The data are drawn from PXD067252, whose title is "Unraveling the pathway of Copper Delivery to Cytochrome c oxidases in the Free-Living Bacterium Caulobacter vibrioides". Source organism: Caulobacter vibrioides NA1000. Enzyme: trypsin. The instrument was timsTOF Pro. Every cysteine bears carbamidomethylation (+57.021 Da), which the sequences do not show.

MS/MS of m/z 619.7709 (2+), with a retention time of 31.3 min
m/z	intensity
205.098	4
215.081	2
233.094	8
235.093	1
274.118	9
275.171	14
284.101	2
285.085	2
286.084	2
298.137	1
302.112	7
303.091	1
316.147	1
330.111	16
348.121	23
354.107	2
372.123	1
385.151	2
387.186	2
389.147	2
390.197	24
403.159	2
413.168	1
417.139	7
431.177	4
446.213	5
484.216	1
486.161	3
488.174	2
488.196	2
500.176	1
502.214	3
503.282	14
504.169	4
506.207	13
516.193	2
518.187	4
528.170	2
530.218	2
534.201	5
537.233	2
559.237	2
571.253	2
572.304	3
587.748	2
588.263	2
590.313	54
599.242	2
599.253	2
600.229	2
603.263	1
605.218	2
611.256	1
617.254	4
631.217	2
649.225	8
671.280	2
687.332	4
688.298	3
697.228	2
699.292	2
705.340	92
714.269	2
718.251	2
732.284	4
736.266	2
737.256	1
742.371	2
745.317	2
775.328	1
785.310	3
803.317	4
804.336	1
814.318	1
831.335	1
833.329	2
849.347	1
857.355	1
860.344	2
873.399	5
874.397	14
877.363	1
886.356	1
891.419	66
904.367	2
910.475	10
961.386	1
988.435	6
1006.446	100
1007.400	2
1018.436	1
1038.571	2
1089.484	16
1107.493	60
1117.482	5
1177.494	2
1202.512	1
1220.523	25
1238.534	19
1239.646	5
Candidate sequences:
- MTDWDSLDAGK, 0.99
Modifications: none
Elemental formula: C52H79N13O20S
Calculated monoisotopic mass: 1237.5285 Da
Cleavages seen: 8 of 10
From protein: Bifunctional protein PutA (putA, A0A0H3C5Q1)
Position in protein: 1-11
Residues whose order the peaks leave open: A9-K11
Peak annotations: 205.098 -> a2, 233.094 -> b2, 274.118 -> int. DW-CO, 275.171 -> y3, 298.137 -> int. DSL-H2O, 302.112 -> int. DW, 316.147 -> int. DSL, 330.111 -> b3-H2O, 348.121 -> b3, 385.151 -> int. TDW-H2O, 387.186 -> int. SLDA, 389.147 -> int. WDS, 390.197 -> y4, 403.159 -> int. TDW, 417.139 -> int. DWD, 431.177 -> int. DSLD, 446.213 -> y8^2, 503.282 -> y5, 504.169 -> int. DWDS, 506.207 -> a4, 516.193 -> b4-H2O, 518.187 -> int. TDWD, 534.201 -> b4, 572.304 -> y6-H2O, 590.313 -> y6, 611.256 -> p-NH3^2, 631.217 -> b5-H2O, 649.225 -> b5, 687.332 -> y7-H2O, 705.340 -> y7, 718.251 -> b6-H2O, 736.266 -> b6, 831.335 -> b7-H2O, 849.347 -> b7, 874.397 -> y8-NH3, 891.419 -> y8, 988.435 -> y9-H2O, 1006.446 -> y9, 1089.484 -> y10-H2O, 1107.493 -> y10, 1238.534 -> p